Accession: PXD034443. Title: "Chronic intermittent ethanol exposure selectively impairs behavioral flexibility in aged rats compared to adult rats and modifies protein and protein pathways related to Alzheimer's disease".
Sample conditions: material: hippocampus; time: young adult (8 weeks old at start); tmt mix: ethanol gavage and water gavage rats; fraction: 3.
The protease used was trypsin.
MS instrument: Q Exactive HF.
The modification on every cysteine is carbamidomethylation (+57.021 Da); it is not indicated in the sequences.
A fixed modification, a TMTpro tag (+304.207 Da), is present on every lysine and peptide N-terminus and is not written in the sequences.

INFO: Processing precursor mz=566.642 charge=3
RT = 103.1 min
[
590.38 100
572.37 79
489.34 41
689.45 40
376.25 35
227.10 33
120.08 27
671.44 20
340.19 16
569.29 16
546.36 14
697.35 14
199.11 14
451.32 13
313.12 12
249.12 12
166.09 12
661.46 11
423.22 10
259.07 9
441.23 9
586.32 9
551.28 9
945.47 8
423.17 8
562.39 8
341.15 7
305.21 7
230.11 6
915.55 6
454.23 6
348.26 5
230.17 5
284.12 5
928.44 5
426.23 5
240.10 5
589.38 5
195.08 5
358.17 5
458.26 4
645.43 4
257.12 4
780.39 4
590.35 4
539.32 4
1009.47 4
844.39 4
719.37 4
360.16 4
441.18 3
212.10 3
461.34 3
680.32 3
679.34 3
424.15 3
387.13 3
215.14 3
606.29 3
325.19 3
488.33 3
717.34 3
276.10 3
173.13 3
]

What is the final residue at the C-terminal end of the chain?
It is phenylalanine (F).

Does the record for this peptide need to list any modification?
Yes, namely oxidation on M11.

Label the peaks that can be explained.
{"120.08": "immonium F", "166.09": "y1", "199.11": "internal PE-CO", "212.10": "internal TQ-H2O", "215.14": "internal LT", "227.10": "internal PE", "230.11": "internal TQ", "249.12": "y2-CH4SO", "257.12": "internal QQ", "276.10": "internal QM(+15.99)", "305.21": "whole tag", "313.12": "y2", "340.19": "internal PEL", "348.26": "a1", "358.17": "internal TQQ", "376.25": "b1", "423.17": "y3-H2O", "424.15": "y3-NH3", "441.18": "y3", "441.23": "internal PELT", "461.34": "a2", "489.34": "b2", "562.39": "a3", "569.29": "internal PELTQ", "572.37": "b3-H2O", "590.38": "b3", "606.29": "y5-CH4SO", "661.46": "a4", "671.44": "b4-H2O", "689.45": "b4", "697.35": "internal PELTQQ", "719.37": "y6-CH4SO", "915.55": "b6", "945.47": "y8-CH4SO", "1009.47": "y8"}

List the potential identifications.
{"ALTVPELTQQM(+15.99)F": "99%"}

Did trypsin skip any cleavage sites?
Zero.

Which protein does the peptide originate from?
Tubulin beta-3 chain (Tubb3, Q4QRB4), residues 283 to 294; the same sequence is also encoded elsewhere (other genes: 7).

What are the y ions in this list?
y1, y2, y3 and y8.